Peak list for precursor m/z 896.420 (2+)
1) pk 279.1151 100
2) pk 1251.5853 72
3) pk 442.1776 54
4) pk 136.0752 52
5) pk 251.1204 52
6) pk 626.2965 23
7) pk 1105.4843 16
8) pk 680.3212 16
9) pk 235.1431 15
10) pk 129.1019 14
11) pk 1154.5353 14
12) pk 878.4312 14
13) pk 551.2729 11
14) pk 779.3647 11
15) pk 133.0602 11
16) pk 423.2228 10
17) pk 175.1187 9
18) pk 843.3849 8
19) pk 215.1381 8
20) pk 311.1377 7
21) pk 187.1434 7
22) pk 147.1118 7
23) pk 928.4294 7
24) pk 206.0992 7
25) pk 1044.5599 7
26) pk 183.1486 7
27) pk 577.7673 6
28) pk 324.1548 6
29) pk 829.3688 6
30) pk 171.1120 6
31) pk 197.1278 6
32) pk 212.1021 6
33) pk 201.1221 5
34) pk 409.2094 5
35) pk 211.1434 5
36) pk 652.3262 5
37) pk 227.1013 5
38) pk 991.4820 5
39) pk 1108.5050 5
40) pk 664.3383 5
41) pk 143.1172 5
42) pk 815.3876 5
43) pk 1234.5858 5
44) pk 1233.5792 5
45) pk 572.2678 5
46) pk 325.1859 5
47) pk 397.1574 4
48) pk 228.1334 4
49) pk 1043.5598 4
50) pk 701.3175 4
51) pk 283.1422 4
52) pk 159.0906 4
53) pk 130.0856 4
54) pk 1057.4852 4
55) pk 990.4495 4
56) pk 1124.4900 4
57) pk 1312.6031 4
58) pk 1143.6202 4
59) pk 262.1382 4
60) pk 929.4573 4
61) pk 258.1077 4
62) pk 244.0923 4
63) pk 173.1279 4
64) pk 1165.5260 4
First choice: MFYVPPEVQEYFDK
Reliability: 99%
Not ruled out: none
Theoretical neutral mass: 1790.8226 Da
Matched intensity: 69%
Bonds covered: 12 of 13
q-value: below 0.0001
Protein: transketolase (PHATRDRAFT_29260, B7G5R3)
Measured neutral mass: 1790.825 Da
What each peak is: 129.1019 y1-H2O | 130.0856 y1-NH3 | 136.0752 Y immonium | 147.1118 y1 | 197.1278 int VP | 227.1013 int PE | 228.1334 int VQ | 251.1204 a2 | 258.1077 int QE | 262.1382 y2 | 279.1151 b2 | 283.1422 int FY-CO | 311.1377 int FY | 324.1548 int PPE | 409.2094 y3 | 423.2228 int VPPE | 442.1776 b3 | 572.2678 y4 | 577.7673 y9(2+) | 626.2965 y10(2+) | 680.3212 int PPEVQE | 701.3175 y5 | 829.3688 y6 | 928.4294 y7 | 1057.4852 y8 | 1154.5353 y9 | 1233.5792 y10-H2O | 1234.5858 y10-H2O 13C | 1251.5853 y10

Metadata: Sample from Phaeodactylum tricornutum. The sample: material: cells. enzyme=trypsin. Acquired on Q Exactive Plus.